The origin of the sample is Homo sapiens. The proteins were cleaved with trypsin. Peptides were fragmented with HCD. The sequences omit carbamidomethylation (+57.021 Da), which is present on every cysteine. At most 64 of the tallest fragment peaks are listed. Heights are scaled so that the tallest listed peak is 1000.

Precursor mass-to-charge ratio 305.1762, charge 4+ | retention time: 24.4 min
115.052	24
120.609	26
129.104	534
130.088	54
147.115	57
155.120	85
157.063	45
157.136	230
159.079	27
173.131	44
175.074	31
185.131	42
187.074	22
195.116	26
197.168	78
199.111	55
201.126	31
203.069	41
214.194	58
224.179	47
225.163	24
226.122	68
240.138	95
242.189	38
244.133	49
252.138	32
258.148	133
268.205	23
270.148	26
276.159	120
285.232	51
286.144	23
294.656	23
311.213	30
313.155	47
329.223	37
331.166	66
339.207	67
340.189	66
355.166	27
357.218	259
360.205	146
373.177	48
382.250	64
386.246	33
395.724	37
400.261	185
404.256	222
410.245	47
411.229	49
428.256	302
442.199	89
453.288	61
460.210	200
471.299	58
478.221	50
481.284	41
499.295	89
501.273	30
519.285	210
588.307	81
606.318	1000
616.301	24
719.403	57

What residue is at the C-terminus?
Lysine [K].

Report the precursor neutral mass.
M = (m/z − 1.00728) × 4 = 1216.676 Da.

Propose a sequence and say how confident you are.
{"KIDAAISDKEK": "very high, 99%"}

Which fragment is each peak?
y5 606.318
y1-H2O 129.104
b4 428.256
b3 357.218
int(AI-CO) 157.136
y3 404.256
y4 519.285
int(SDKE) 460.210
a4 400.261
y6++ 360.205
y2-H2O 258.148
y2 276.159
b5 499.295
y5-H2O 588.307
b3-H2O 339.207
b3-NH3 340.189
int(SDK) 331.166
a5 471.299
a2 214.194
y6 719.403
y1 147.115
y1-NH3 130.088
b4-NH3 411.229
int(DK) 244.133
int(DKE) 373.177
b4-H2O 410.245
b2-H2O 224.179
int(SDK-H2O) 313.155
int(IS-CO) 173.131
int(AI) 185.131
b5-H2O 481.284
int(SD) 203.069
b2 242.189
a3 329.223
y7++ 395.724
y3-H2O 386.246
int(SD-CO) 175.074
int(IS) 201.126
y4-H2O 501.273
int(DKE-H2O) 355.166
int(DA-CO) 159.079
b2-NH3 225.163
y5-H2O++ 294.656
int(DA) 187.074

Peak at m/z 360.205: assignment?
The peak at m/z 360.205 is y6++: the last 6 residues (ISDKEK), charge 2+.

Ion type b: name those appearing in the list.
b2, b3, b4 and b5.

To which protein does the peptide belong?
Stromelysin-1 (MMP3, P08254), residues 387 to 397.